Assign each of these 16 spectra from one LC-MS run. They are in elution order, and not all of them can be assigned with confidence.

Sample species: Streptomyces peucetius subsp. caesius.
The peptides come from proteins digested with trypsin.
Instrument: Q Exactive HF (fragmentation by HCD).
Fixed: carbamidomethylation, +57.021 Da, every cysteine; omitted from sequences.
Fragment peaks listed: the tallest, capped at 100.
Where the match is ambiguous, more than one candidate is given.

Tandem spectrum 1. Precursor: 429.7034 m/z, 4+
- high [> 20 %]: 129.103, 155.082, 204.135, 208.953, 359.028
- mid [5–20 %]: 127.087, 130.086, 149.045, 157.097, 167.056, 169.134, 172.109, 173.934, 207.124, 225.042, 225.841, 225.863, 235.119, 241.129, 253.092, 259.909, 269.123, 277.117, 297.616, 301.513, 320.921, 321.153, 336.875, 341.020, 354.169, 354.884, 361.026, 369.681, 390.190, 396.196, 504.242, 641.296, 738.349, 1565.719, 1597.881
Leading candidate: no confident match
Neutral mass: 1714.784 Da

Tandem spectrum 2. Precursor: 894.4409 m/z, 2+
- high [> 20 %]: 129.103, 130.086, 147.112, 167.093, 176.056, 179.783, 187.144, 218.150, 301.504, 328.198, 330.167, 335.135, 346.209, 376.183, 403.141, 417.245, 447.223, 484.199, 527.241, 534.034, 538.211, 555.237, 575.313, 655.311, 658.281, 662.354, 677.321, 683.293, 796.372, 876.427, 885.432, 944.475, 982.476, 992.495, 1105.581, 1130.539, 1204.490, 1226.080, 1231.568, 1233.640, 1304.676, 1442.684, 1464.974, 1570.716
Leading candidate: unidentified
Neutral mass: 1786.867 Da

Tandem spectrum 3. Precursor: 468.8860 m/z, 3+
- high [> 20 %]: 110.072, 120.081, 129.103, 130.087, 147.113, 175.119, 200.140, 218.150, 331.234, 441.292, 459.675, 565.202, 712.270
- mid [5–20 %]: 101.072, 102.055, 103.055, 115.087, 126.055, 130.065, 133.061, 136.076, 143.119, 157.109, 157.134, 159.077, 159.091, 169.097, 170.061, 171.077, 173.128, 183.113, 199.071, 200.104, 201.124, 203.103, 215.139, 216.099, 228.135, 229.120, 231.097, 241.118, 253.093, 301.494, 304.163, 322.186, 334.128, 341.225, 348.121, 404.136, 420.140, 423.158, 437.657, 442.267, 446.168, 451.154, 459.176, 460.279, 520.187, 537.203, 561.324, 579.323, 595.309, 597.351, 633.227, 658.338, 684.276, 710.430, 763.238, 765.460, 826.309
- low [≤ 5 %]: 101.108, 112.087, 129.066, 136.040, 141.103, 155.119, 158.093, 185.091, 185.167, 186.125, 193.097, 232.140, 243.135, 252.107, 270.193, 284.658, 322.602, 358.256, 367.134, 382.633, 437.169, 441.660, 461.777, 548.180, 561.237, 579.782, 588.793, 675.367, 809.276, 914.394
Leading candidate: ESDHNFNTEIAK (prob. 99%)
Mods: none
Theoretical neutral mass: 1403.6317 Da
Explained intensity: 55%
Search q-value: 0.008
Neutral mass: 1403.636 Da
Annotation: 147.113: y1+, 218.150: y2+, 331.234: y3+, 460.279: y4+, 561.324: y5+, 675.367: y6+, 129.103: y1-H2O+, 130.087: y1-NH3+, 200.140: y2-H2O+, 201.124: y2-NH3+, 442.267: y4-H2O+, 658.338: y6-NH3+, 199.071: b2-H2O+, 451.154: b4-H2O+, 565.202: b5-H2O+, 712.270: b6-H2O+, 826.309: b7-H2O+, 102.055: a1+, 203.103: TE-CO internal, 215.139: EI-CO internal, 216.099: NT internal, 231.097: TE internal, 243.135: EI internal, 252.107: HN internal, 253.093: DH internal, 367.134: DHN internal, 101.108: imm. K, 110.072: imm. H, 120.081: imm. F

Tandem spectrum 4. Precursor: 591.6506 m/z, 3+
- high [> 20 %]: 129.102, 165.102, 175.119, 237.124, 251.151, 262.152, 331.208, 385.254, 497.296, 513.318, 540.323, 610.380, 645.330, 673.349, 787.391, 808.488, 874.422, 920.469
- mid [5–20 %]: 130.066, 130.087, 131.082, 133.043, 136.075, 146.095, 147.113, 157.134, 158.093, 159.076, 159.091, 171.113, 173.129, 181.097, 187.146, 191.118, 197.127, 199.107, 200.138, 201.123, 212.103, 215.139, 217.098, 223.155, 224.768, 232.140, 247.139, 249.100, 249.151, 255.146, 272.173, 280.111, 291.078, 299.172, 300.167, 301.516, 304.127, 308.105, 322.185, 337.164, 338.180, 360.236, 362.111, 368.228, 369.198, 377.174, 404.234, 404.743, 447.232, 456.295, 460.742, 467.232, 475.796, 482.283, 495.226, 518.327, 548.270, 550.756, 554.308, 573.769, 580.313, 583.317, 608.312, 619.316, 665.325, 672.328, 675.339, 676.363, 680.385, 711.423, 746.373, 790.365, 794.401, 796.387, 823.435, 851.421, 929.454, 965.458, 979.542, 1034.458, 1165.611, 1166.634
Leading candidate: no reliable match
Neutral mass: 1771.930 Da
Part of the spectrum fits: FCSNCGAPLR [z=2] - 175.119: y1+, 308.105: b2+, 385.254: y3+, 456.295: y4+, 513.318: y5+, 673.349: y6+, 787.391: y7+, 874.422: y8+, 1034.458: y9+

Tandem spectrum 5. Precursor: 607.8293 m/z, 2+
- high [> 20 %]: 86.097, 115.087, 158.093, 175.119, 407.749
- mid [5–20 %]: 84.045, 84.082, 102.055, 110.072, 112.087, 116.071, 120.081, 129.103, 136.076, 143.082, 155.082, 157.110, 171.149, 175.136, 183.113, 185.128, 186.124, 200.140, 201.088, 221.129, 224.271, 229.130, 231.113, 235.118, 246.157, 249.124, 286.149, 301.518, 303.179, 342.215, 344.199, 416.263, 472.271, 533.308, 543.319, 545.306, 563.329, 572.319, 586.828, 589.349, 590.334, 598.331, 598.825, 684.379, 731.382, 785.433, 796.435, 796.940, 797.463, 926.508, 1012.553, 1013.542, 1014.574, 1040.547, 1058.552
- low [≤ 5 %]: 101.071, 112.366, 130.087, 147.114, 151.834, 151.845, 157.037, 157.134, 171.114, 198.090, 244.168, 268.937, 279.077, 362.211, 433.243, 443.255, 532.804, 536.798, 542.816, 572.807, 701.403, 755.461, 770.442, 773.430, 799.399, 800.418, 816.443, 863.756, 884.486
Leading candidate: AAEELRELGAR (prob. 99%)
Mods: none
Theoretical neutral mass: 1213.6415 Da
Explained intensity: 49%
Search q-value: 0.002
Neutral mass: 1213.644 Da
Annotation: 175.119: y1+, 246.157: y2+, 303.179: y3+, 416.263: y4+, 545.306: y5+, 701.403: y6+, 407.749: y7++, 472.271: y8++, 536.798: y9++, 572.319: y10++, 143.082: b2+, 799.399: b7+, 1040.547: b10+, 157.110: y1-H2O+, 158.093: y1-NH3+, 229.130: y2-NH3+, 286.149: y3-NH3+, 684.379: y6-NH3+, 797.463: y7-NH3+, 926.508: y8-NH3+, 115.087: a2+, 598.825: parent-H2O++, 171.114: LG internal, 201.088: AE internal, 84.045: imm. E-H2O, 86.097: imm. L/I, 102.055: imm. E, 112.087: imm. R-NH3

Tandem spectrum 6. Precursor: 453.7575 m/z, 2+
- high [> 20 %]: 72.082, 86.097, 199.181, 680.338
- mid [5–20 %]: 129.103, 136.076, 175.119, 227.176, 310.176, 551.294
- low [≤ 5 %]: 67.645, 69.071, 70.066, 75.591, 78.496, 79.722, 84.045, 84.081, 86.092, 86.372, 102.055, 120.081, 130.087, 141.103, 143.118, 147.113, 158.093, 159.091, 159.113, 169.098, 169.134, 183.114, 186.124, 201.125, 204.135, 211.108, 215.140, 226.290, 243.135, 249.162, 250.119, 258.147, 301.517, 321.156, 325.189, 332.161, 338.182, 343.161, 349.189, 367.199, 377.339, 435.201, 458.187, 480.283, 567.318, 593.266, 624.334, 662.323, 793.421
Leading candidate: IIEVNYR (prob. 85%)
Mods: none
Theoretical neutral mass: 905.4971 Da
Explained intensity: 76%
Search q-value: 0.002
Neutral mass: 905.500 Da
Annotation: 175.119: y1+, 338.182: y2+, 551.294: y4+, 680.338: y5+, 793.421: y6+, 227.176: b2+, 158.093: y1-NH3+, 321.156: y2-NH3+, 435.201: y3-NH3+, 662.323: y5-H2O+, 332.161: y5-NH3++, 199.181: a2+, 215.140: IE-CO internal, 243.135: IE internal, 343.161: EVN internal, 72.082: imm. V, 84.045: imm. E-H2O, 86.097: imm. L/I, 102.055: imm. E, 136.076: imm. Y

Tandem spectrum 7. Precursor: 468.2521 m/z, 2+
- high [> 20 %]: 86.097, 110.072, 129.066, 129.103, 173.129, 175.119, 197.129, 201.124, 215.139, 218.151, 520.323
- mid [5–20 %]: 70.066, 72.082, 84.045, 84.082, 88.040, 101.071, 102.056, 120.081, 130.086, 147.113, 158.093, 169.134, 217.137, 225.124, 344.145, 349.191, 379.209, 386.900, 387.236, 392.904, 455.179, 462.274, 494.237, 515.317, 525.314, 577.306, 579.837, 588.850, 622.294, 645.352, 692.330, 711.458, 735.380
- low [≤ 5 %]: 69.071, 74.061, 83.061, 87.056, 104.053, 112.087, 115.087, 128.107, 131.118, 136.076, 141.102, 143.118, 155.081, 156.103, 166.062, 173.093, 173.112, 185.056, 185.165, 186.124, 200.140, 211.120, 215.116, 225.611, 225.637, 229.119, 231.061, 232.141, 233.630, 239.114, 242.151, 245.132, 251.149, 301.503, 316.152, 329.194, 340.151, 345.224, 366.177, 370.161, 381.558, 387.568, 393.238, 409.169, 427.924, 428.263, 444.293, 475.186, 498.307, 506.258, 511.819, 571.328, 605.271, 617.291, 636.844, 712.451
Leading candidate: TVLQDGFR (prob. 80%)
Neutral mass: 934.490 Da
Annotation: 175.119: y1+, 379.209: y3+, 494.237: y4+, 622.294: y5+, 735.380: y6+, 201.124: b2+, 158.093: y1-NH3+, 605.271: y5-NH3+, 74.061: a1+, 173.129: a2+, 72.082: imm. V, 84.045: imm. Q-NH3, 86.097: imm. L/I, 88.040: imm. D, 101.071: imm. Q, 112.087: imm. R-NH3, 120.081: imm. F

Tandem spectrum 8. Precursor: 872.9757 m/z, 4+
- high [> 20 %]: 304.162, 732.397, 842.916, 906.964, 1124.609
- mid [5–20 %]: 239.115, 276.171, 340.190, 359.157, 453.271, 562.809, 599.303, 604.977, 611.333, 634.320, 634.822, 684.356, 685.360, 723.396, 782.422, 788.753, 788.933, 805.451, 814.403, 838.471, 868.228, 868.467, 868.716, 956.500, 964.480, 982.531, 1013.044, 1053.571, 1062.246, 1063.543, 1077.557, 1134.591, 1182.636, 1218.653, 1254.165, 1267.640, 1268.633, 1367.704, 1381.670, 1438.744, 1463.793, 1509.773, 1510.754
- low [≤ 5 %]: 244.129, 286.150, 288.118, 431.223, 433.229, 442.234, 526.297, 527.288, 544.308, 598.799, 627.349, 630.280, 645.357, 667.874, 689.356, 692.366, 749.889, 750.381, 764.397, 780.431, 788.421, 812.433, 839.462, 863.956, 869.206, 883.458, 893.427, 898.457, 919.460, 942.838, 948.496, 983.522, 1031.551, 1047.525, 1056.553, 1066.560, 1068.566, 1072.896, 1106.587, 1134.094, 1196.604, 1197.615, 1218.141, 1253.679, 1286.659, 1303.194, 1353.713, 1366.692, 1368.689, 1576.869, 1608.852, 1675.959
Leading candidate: unidentified
Neutral mass: 3487.874 Da

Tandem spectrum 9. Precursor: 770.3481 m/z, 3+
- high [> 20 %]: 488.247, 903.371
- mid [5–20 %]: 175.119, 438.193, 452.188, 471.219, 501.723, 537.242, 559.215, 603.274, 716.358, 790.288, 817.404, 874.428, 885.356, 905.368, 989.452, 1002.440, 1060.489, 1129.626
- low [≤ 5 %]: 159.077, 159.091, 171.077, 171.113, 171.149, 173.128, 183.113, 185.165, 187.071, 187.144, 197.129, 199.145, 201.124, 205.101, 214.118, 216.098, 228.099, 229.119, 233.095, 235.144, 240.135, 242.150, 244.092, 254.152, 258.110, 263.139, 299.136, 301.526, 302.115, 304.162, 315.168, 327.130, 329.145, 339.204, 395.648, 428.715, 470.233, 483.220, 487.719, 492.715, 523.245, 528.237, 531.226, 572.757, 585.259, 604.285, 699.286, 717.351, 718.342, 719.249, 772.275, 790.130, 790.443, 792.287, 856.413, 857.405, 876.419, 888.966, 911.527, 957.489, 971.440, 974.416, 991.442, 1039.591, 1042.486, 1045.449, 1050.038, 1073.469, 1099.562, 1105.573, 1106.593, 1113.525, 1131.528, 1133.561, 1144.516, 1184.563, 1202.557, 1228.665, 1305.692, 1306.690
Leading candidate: no peptide assigned
Neutral mass: 2308.022 Da

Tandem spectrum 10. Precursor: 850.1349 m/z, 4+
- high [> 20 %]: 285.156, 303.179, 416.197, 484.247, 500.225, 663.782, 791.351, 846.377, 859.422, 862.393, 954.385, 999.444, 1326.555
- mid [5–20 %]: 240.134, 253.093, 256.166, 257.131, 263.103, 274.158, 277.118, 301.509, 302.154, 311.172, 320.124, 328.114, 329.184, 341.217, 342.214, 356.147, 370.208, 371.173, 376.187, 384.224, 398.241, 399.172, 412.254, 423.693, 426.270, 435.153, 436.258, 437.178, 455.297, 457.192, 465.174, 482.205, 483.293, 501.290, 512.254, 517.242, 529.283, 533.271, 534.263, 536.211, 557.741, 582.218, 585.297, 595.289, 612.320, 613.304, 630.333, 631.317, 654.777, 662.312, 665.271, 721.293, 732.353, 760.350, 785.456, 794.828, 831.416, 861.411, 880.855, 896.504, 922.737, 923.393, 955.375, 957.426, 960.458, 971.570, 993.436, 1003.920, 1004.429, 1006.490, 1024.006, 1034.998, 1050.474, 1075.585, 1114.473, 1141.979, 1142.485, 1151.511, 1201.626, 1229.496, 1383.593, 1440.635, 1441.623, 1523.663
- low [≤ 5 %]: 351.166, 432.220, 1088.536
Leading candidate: unidentified
Neutral mass: 3396.510 Da

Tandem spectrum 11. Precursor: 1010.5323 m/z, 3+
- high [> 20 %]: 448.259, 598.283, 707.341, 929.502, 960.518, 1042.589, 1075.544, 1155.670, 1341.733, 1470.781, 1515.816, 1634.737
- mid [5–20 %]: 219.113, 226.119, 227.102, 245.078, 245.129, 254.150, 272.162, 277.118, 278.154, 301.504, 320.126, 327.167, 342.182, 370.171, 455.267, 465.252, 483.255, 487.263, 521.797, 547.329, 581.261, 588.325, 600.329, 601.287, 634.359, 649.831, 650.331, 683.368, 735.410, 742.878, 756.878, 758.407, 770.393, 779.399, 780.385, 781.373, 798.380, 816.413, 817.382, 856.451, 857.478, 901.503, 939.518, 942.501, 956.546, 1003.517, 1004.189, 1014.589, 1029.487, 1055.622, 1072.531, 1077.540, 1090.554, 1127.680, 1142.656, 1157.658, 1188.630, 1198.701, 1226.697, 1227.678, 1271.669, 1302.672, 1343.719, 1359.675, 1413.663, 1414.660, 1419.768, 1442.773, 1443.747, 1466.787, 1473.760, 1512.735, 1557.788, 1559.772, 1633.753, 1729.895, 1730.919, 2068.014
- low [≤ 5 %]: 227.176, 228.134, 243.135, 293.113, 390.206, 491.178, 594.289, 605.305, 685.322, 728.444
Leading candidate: unassigned
Neutral mass: 3028.575 Da

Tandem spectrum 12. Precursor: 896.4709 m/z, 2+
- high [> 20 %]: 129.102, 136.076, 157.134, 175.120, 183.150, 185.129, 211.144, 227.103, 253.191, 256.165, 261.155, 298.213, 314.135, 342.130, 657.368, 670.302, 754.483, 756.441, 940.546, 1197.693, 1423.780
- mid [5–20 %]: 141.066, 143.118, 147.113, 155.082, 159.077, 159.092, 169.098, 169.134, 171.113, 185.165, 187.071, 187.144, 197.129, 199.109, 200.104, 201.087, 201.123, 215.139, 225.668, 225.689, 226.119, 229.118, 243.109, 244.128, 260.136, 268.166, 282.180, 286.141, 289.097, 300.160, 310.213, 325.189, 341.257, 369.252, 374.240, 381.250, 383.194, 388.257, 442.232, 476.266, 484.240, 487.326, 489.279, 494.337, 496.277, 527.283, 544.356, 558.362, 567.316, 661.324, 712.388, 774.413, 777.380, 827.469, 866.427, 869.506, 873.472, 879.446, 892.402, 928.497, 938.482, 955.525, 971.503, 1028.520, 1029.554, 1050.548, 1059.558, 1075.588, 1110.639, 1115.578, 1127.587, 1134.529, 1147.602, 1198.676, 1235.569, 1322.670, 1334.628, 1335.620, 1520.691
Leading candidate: no peptide assigned
Neutral mass: 1790.927 Da

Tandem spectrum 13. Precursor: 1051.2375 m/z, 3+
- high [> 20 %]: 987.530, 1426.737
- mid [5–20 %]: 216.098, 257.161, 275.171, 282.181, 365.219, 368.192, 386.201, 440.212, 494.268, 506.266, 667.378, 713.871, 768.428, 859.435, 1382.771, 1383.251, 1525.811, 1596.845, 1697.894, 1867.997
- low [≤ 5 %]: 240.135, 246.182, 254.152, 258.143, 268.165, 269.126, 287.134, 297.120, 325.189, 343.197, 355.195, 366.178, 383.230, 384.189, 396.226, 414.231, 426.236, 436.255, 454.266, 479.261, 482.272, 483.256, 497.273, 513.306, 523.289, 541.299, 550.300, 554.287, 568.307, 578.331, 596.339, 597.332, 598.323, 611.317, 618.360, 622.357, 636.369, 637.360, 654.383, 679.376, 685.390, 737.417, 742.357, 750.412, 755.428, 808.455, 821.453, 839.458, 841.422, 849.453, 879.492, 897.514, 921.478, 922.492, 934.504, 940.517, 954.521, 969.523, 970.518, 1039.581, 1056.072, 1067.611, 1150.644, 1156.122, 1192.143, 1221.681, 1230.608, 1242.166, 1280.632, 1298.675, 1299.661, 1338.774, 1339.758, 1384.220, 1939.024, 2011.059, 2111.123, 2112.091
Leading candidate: no reliable match
Neutral mass: 3150.691 Da

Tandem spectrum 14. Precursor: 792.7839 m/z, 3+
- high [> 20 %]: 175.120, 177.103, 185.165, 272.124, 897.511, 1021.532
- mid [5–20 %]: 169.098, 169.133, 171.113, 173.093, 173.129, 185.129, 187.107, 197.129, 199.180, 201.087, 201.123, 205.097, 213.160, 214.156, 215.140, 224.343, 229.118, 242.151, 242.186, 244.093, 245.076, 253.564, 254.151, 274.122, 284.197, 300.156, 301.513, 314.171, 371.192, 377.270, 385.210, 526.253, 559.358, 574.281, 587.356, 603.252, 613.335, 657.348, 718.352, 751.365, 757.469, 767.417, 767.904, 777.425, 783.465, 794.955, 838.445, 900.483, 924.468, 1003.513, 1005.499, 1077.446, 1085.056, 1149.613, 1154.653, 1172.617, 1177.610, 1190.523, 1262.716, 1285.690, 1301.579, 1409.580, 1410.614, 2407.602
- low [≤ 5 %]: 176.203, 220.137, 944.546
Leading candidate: not identified
Neutral mass: 2375.330 Da

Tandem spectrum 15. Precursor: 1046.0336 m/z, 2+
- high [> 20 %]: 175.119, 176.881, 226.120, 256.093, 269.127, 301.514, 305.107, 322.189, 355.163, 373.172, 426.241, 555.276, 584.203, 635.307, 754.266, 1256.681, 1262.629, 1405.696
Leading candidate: no reliable match
Neutral mass: 2090.053 Da

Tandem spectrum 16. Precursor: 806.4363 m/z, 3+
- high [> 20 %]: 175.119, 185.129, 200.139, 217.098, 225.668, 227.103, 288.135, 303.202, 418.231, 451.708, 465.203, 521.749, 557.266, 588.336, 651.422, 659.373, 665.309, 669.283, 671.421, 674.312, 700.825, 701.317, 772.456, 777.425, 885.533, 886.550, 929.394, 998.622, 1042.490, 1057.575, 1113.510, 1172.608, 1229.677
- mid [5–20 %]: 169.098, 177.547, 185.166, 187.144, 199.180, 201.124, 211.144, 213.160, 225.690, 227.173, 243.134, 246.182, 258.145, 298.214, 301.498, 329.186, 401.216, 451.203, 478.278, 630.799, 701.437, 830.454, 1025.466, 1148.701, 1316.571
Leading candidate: no peptide assigned
Neutral mass: 2416.287 Da